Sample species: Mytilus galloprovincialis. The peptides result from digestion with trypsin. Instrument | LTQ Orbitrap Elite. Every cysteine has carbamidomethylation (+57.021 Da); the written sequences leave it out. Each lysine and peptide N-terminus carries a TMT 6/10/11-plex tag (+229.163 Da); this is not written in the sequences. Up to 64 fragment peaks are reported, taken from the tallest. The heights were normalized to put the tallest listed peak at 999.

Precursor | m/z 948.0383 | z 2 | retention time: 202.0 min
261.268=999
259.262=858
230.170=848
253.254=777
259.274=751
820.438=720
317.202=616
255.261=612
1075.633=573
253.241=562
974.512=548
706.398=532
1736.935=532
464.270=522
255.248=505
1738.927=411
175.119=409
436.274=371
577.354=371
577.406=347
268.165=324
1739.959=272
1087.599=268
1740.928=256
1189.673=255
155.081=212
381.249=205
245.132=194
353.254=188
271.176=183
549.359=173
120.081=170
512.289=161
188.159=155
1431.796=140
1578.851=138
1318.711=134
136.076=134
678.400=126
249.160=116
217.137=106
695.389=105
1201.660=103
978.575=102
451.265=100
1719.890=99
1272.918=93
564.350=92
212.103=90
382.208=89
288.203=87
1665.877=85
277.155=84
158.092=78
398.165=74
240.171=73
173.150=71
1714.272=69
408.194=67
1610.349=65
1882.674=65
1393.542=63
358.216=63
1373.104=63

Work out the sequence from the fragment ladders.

Precursor neutral mass is 1894.062 Da (m/z 948.0383, charge state 2+).

y series, C-terminal end first, starting from the mass of water plus a proton (19.018):
y1 175.119: +156.101 = R
y2 288.203: +113.084 = L/I
y3 451.265: +163.062 = Y
y4 564.350: +113.085 = L/I
y5 695.389: +131.039 = M
y ion 978.575: +283.186 = a gap (residues unknown)
y ion 1075.633: +97.058 = P
y ion 1189.673: +114.040 = N
y ion 1318.711: +129.038 = E
y ion 1431.796: +113.085 = L/I
How far from the last y ion to MH+? 463.27 = a gap, perhaps A + Y, or F + S, or H + P, after taking off the terminal +229.16

Start at 1.007 (a proton) and follow the b series from the N-terminus:
b1 317.202: +316.195 = S with the terminal +229.16
b2 464.270: +147.068 = F
b3 577.354: +113.084 = L/I
b4 706.398: +129.044 = E
b5 820.438: +114.040 = N
b7 974.512: +154.074 = a gap, perhaps G + P
b8 1087.599: +113.087 = L/I

Across the two ladders, b 974.512 to the complement of y 978.575: 57.01 = G
Across the two ladders, b 1087.599 to the complement of y 695.389: 113.09 = L/I

Peptide: SFLENPGLIMLYLR | calculated mass: 1894.059 Da. The steps do not tell L from I, so the letters chosen there are not shown by the ladders.

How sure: near certain, 99%
Assignments: F immonium (120.081); Y immonium (136.076); y1-NH3 (158.092); y1 (175.119); intact tag (230.170); internal PGL (268.165); y2-NH3 (271.176); y2 (288.203); b1 (317.202); internal LIM (358.216); internal PGLI (381.249); internal NPGL (382.208); internal ENPG (398.165); internal MLY (408.194); a2 (436.274); y3 (451.265); b2 (464.270); internal PGLIM (512.289); a3 (549.359); y4 (564.350); b3 (577.354); a4 (678.400); y5 (695.389); b4 (706.398); b5 (820.438); b7 (974.512); y8 (978.575); y9 (1075.633); b8 (1087.599); y10 (1189.673); y11 (1318.711); y12 (1431.796)